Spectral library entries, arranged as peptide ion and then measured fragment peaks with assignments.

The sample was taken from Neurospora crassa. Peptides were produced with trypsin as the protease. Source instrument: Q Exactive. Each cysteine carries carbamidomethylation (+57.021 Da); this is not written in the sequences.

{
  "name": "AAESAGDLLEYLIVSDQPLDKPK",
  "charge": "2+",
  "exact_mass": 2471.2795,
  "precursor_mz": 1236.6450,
  "data": [[115.0870, 23, "a2"], [120.0810, 20], [129.1030, 50, "y1-H2O"], [143.0820, 40, "b2"], [183.1490, 24, "internal-PL-CO"], [201.0870, 28, "internal-AE"], [211.1450, 24, "internal-PL"], [212.1030, 20], [226.1200, 26, "internal-QP"], [226.1550, 35, "y2-H2O"], [244.0920, 21, "internal-DQ"], [244.1300, 41, "a3"], [244.1660, 54, "y2"], [270.1090, 19], [272.1240, 23, "b3"], [326.1720, 69, "internal-PLD"], [331.1260, 46, "internal-SDQ"], [359.1560, 23, "b4"], [372.2620, 57, "y3"], [406.1980, 26, "internal-LEY"], [426.1990, 19], [430.1940, 26, "b5"], [442.1530, 25], [454.2690, 100, "internal-PLDK"], [487.2880, 19, "y4"], [584.2310, 24, "b7-H2O"], [602.2390, 38, "b7"], [670.3050, 21], [697.3130, 22, "b8-H2O"], [697.4240, 82, "y6"], [715.3240, 37, "b8"], [807.4710, 29, "y7-H2O"], [808.4620, 46, "y7-NH3"], [825.4790, 19, "y7"], [828.4090, 20, "b9"], [1027.5420, 51, "y9"], [1126.6040, 55, "y10"], [1239.6920, 43, "y11"], [1352.7990, 25], [1515.8210, 27, "y13"]]
}
Conf.: 0.99

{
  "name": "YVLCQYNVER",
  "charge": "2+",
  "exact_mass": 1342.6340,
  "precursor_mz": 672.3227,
  "data": [[129.1030, 10], [130.0870, 4], [131.1180, 2], [136.0760, 21, "imm. Y"], [147.1130, 14], [158.0930, 9, "y1-NH3"], [175.1190, 7, "y1"], [185.1290, 2], [186.0880, 26], [199.1810, 5], [221.1290, 5], [227.1760, 8], [235.1440, 24, "a2"], [240.1350, 2], [242.1860, 3], [254.1500, 2], [260.1970, 20], [263.1390, 10, "b2"], [271.1770, 22], [281.1610, 4], [282.1450, 7], [298.2130, 2], [299.1720, 100], [341.2190, 2], [367.2350, 5], [373.2810, 19], [384.2600, 4], [395.2300, 6], [412.2560, 38], [480.3190, 3], [486.3660, 8], [517.2730, 3, "y4"], [525.3400, 3], [654.4200, 4], [680.3370, 7, "y5"], [791.3680, 3, "y6-NH3"], [808.3940, 8, "y6"], [882.4120, 2], [968.4260, 10, "y7"], [1081.5110, 11, "y8"]]
}
Conf.: 0.99

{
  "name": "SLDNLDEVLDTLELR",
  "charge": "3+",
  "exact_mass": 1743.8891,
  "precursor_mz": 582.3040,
  "data": [[102.0560, 9, "imm. E"], [120.0810, 14], [158.0930, 11, "y1-NH3"], [173.1290, 83, "a2"], [175.1190, 42, "y1"], [183.1130, 12, "b2-H2O"], [184.0740, 24], [187.1440, 11, "internal-TL-CO"], [201.1240, 35, "b2"], [215.1390, 10, "internal-TL"], [217.0830, 10, "internal-DT"], [228.1340, 10, "internal-NL"], [229.1180, 22, "internal-LD"], [230.0770, 24, "internal-DN"], [243.1340, 8, "internal-LE"], [245.0770, 15, "internal-DE"], [271.1770, 10, "y2-NH3"], [288.2030, 62, "y2"], [298.1400, 10, "b3-H2O"], [312.1550, 10], [316.1510, 10, "b3"], [326.1350, 8, "internal-DEV-H2O"], [343.1620, 13, "internal-LDN"], [344.1430, 8, "internal-DEV"], [385.1730, 8], [413.1670, 11, "b4-NH3"], [417.2460, 36, "y3"], [430.1930, 8, "b4"], [526.2510, 10, "b5-NH3"], [530.3310, 32, "y4"], [543.2770, 14, "b5"], [623.2650, 8], [631.3790, 77, "y5"], [641.2750, 8, "b6-NH3"], [728.3940, 23, "y6-H2O"], [746.4050, 100, "y6"], [770.3210, 10, "b7-NH3"], [787.3430, 9, "b7"], [841.4850, 17, "y7-H2O"], [859.4900, 45, "y7"]]
}
Conf.: 0.99

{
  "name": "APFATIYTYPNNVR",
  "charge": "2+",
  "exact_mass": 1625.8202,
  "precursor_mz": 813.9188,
  "data": [[120.0810, 63, "imm. F"], [129.1030, 17], [136.0760, 15, "imm. Y"], [141.1020, 48, "a2"], [159.0920, 13], [169.0970, 53, "b2"], [171.1130, 9], [175.1190, 28, "y1"], [191.1180, 8, "internal-FA-CO"], [197.1280, 11], [212.1040, 8, "internal-PN"], [217.1340, 36, "internal-PF-CO"], [219.1130, 9, "internal-FA"], [232.1400, 13], [245.1290, 40, "internal-PF"], [289.0970, 19], [298.1550, 21, "b3-H2O"], [302.1510, 12], [316.1660, 85, "b3"], [326.1460, 11, "internal-PNN"], [359.2070, 10, "a4"], [360.1350, 10], [387.2020, 26, "b4"], [399.2030, 56], [416.2260, 18], [417.2170, 14, "internal-PFAT"], [425.2160, 9, "internal-PNNV"], [470.2410, 27, "b5-H2O"], [488.2530, 12, "b5"], [512.2880, 9], [545.2950, 20], [582.3000, 23, "y5-NH3"], [583.3170, 8], [599.3280, 52, "y5"], [762.3890, 29, "y6"], [863.4400, 46, "y7"], [1026.5020, 100, "y8"], [1139.5870, 37, "y9"], [1240.6340, 33, "y10"], [1311.6689, 21, "y11"]]
}
Conf.: 0.99

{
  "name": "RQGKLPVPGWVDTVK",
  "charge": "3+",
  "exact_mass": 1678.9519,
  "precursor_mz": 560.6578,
  "data": [[110.0720, 35], [115.0870, 15], [120.0810, 100], [129.1030, 95, "y1-H2O"], [130.0870, 37, "y1-NH3"], [136.0760, 36], [141.1030, 19], [147.1130, 50, "y1"], [155.0810, 17], [157.1340, 23], [159.0920, 60, "imm. W"], [169.1340, 70], [173.1290, 22], [175.1190, 24], [197.1290, 16], [233.1650, 39], [240.1330, 16], [255.1490, 17], [283.1820, 38, "b5-H2O++"], [284.1720, 27], [326.7170, 35], [333.7070, 19], [340.7150, 22, "b6++"], [341.1610, 34, "internal-PGW"], [347.2290, 21, "y3"], [376.2510, 62], [440.2290, 17, "internal-VPGW"], [451.2430, 18, "y8++"], [462.2570, 20, "y4"], [470.2850, 37, "b4"], [555.2560, 31, "internal-PGWVD"], [555.3710, 51, "a5"], [583.3680, 44, "b5"], [638.2970, 16], [654.4420, 18], [747.4050, 16, "y6"], [751.4960, 66], [779.4990, 18], [804.4250, 27, "y7"], [901.4800, 57, "y8"]]
}
Conf.: 0.99

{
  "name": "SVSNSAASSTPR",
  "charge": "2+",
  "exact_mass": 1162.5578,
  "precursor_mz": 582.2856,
  "data": [[110.0720, 15], [112.0870, 5, "imm. R-NH3"], [114.0920, 5], [115.0870, 3], [129.1030, 16], [130.0870, 2], [157.0610, 5], [157.1340, 8], [159.0770, 2, "internal-SA"], [159.1130, 100, "a2"], [175.1190, 14, "y1"], [185.0560, 4], [185.1290, 11], [187.1080, 31, "b2"], [202.0830, 18, "internal-SN"], [244.1660, 7], [255.1460, 16, "y2-NH3"], [256.1290, 4, "b3-H2O"], [271.1040, 6, "internal-SNS-H2O"], [272.0870, 2], [272.1720, 12, "y2"], [289.1140, 7, "internal-SNS"], [315.1300, 5], [342.1410, 2], [373.2210, 3, "y3"], [460.2540, 12, "y4"], [547.2850, 31, "y5"], [600.3120, 2, "y6-H2O"], [618.3210, 45, "y6"], [676.3560, 5], [689.3600, 30, "y7"], [758.3780, 2, "y8-H2O"], [776.3890, 29, "y8"], [780.3720, 6], [873.4000, 4, "y9-NH3"], [890.4310, 9, "y9"], [959.4460, 5, "y10-H2O"], [960.4420, 14, "y10-NH3"], [977.4650, 44, "y10"], [980.4470, 6]]
}
Conf.: 0.99